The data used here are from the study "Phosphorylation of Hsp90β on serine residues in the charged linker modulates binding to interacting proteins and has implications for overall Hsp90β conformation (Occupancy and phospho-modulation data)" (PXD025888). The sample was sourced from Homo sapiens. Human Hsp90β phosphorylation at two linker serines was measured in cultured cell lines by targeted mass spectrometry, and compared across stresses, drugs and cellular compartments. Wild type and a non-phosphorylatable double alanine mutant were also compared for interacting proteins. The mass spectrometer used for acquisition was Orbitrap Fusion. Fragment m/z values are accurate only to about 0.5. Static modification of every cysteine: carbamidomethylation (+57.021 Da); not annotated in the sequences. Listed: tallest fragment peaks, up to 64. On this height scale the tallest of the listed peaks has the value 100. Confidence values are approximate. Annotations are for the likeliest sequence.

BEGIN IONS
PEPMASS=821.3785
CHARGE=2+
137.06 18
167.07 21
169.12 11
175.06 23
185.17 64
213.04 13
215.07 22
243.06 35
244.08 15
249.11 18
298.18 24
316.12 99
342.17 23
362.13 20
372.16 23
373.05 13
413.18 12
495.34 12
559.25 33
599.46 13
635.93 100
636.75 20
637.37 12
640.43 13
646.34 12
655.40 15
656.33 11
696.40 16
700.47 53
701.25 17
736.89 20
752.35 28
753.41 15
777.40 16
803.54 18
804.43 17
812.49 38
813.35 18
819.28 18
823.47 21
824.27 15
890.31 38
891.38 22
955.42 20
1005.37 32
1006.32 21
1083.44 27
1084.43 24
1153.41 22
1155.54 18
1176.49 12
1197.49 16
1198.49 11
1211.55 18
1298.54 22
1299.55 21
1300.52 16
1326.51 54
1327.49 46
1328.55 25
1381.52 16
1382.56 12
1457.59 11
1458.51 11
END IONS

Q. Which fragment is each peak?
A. y1-H2O 167.07 | y1 185.17 | a2 215.07 | b2 243.06 | y2-H2O 298.18 | y2 316.12 | b3 372.16 | y4 559.25 | b10²⁺ 599.46 | y10²⁺ 635.93 | b5 637.37 | y11²⁺ 700.47 | b6 752.35 | b6 isotope 753.41 | prec-H2O²⁺ 812.49 | y6 819.28 | b7 823.47 | y7 890.31 | y7 isotope 891.38 | y8 1005.37 | y8 isotope 1006.32 | b9 1083.44 | b10 1197.49 | b10 isotope 1198.49 | a11 1298.54 | b11 1326.51 | b11 isotope 1327.49 | b12 1457.59 | b12 isotope 1458.51

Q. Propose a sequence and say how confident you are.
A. IEEVR[+10.0083]DAMENEMR[+10.0083]
Match confidence: high